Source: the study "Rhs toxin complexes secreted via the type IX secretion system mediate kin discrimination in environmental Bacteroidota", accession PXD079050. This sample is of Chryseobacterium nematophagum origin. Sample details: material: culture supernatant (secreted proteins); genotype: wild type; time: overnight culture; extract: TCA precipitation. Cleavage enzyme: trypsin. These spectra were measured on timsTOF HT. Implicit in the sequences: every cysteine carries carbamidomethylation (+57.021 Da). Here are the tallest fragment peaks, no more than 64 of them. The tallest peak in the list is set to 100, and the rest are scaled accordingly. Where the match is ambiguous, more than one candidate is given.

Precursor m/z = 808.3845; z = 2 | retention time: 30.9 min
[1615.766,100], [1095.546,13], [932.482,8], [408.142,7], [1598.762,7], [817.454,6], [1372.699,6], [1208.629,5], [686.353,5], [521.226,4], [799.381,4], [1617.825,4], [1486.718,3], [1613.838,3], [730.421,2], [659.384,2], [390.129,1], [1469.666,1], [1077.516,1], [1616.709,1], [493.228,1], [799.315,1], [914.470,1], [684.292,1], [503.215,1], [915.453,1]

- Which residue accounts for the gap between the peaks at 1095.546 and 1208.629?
  For a gap of 113.083, the match is leucine or isoleucine (L/I), with residue mass 113.084.

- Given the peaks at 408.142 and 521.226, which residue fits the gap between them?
  With a residue mass of 113.084, leucine or isoleucine (L/I) matches the gap of 113.084.

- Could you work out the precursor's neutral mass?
  From (m/z − 1.00728) × 2 we get 1614.754 Da.

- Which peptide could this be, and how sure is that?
  EN(deam)YIYDSANRLEK (prob. 98%)

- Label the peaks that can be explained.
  [(390.13, "b3-H2O"), (408.14, "b3"), (493.23, "a4"), (503.22, "b4-H2O"), (521.23, "b4"), (659.38, "y5"), (684.29, "b5"), (686.35, "y11++"), (730.42, "y6"), (799.32, "b6"), (799.38, "prec-H2O++"), (817.45, "y7"), (914.47, "y8-H2O"), (915.45, "y8-NH3"), (932.48, "y8"), (1095.55, "y9"), (1208.63, "y10"), (1469.67, "b12"), (1486.72, "y12"), (1615.77, "prec")]

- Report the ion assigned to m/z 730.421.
  The peak at m/z 730.421 belongs to y6, i.e. the last 6 residues (ANRLEK), charge 1+.